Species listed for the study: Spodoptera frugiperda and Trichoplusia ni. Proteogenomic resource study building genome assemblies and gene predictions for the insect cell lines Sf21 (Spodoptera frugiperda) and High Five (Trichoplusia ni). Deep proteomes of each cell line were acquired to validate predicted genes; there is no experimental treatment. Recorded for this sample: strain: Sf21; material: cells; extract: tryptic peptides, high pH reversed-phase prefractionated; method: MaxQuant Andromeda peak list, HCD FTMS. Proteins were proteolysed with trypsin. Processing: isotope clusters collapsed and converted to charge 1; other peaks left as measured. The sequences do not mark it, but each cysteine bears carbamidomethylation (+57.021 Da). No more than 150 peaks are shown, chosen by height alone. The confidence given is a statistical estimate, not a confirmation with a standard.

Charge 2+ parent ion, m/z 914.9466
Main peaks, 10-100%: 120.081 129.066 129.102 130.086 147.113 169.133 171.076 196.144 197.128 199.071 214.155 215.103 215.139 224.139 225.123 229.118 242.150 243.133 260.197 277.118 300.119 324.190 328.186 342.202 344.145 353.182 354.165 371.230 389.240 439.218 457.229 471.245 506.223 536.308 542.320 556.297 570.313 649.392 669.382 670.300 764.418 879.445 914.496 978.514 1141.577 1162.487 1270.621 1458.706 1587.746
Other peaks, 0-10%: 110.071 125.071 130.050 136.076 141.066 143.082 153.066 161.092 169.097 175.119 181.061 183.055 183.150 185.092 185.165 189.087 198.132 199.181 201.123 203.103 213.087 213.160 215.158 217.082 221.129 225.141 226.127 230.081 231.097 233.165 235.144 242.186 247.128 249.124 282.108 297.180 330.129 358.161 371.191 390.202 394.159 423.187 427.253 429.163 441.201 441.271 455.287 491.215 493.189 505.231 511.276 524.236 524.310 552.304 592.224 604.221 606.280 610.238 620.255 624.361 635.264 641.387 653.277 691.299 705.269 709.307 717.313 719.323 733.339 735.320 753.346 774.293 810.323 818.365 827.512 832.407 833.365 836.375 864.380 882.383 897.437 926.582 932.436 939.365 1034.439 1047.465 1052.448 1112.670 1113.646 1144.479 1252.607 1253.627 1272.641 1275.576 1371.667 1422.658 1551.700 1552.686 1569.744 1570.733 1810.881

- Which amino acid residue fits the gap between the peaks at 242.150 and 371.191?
  The distance between the peaks is 129.041, which fits the residue mass of glutamate (E), 129.043.

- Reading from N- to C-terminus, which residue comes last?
  K, that is, lysine.

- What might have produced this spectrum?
  QIESTEYVDDLFELK, very high

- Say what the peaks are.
  214.16 a_2, 225.12 b_2-17, 354.17 b_3-17, 260.20 y_2, 1141.58 y_9, 536.31 y_4, 879.45 y_7, 243.13 int(IE), 978.51 y_8, 224.14 b_2-18, 242.15 b_2, 147.11 y_1, 649.39 y_5, 120.08 F immonium, 229.12 int(DL), 764.42 y_6, 371.23 y_3-18, 129.10 y_1-18, 353.18 b_3-18, 171.08 int(ST-18), 1162.49 b_10-18, 277.12 int(FE), 215.14 int(IE-28), 1587.75 y_13, 1458.71 y_12, 389.24 y_3, 1270.62 y_10, 344.15 int(DDL), 215.10 int(VD), 130.09 y_1-17, 199.07 int(ES-18), 670.30 b_6-18, 390.20 int(LFE), 136.08 Y immonium, 833.37 b_7-18, 371.19 b_3, 215.16 a_2 isotope, 1275.58 b_11-18, 231.10 int(TE), 1371.67 y_11, 330.13 int(VDD), 491.22 int(DDLF), 201.12 int(DL-28), 505.23 int(DLFE), 217.08 int(ES), 394.16 int(TEY), 189.09 int(ST), 932.44 b_8-18, 441.20 b_4-17, 213.09 int(TE-18), 1047.47 b_9-18, 242.19 y_2-18, 249.12 int(FE-28), 226.13 b_2-17 isotope, 1252.61 y_10-18, 1569.74 y_13-18, 225.14 b_2-18 isotope, 161.09 int(ST-28), 203.10 int(TE-28)

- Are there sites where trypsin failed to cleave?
  There are none.